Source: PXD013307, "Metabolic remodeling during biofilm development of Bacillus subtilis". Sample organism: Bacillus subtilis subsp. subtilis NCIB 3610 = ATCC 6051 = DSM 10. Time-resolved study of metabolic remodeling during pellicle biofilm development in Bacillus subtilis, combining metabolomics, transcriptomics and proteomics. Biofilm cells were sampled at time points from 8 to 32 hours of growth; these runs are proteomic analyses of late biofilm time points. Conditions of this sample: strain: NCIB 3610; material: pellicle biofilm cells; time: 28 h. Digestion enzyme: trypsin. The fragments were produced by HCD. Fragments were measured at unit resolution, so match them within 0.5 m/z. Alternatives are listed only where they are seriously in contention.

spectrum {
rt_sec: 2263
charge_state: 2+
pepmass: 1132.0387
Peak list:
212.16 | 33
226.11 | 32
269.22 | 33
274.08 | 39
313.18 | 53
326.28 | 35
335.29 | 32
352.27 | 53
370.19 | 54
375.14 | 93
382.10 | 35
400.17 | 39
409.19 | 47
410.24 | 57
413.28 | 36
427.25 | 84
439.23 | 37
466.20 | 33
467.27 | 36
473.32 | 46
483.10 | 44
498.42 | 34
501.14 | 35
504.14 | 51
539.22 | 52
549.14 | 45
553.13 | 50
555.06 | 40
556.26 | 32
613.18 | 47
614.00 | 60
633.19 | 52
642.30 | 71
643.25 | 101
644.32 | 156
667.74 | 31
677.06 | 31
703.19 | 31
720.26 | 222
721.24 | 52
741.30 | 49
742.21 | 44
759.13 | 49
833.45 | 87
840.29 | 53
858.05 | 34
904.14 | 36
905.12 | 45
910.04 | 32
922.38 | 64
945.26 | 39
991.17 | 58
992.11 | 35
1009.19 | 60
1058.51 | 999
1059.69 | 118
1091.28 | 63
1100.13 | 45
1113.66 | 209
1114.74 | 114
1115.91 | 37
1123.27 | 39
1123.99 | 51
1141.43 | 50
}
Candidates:
- GPNTGGM[Oxidation]GAYSPVPQISEETVR (0.99)
PTMs: oxidation on M7; Chemical formula: C95H151N27O35S; Calculated mass: 2262.0587 Da; Precursor mass error: +1.8 ppm; Intensity explained: 50%; Backbone bonds with an ion: 12 of 21; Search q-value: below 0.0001; Source protein: Phosphoribosylamine--glycine ligase (purD, P12039); Neutral mass: 2262.063 Da; Stretches of unproven order: G1-N3, G6-A9, S11-V13, P14-Q15, V21-R22
Peak labels: 269.22: b3; 274.08: y2; 370.19: b4; 375.14: y3; 409.19: b5-H2O; 410.24: b5-NH3; 427.25: b5; 466.20: b6-H2O; 467.27: b6-NH3; 504.14: y4; 613.18: b7-H2O; 633.19: y5; 703.19: y6-NH3; 720.26: y6; 721.24: y6 isotope; 741.30: b9-H2O; 759.13: b9; 833.45: y7; 922.38: b10; 1058.51: y9; 1059.69: y9 isotope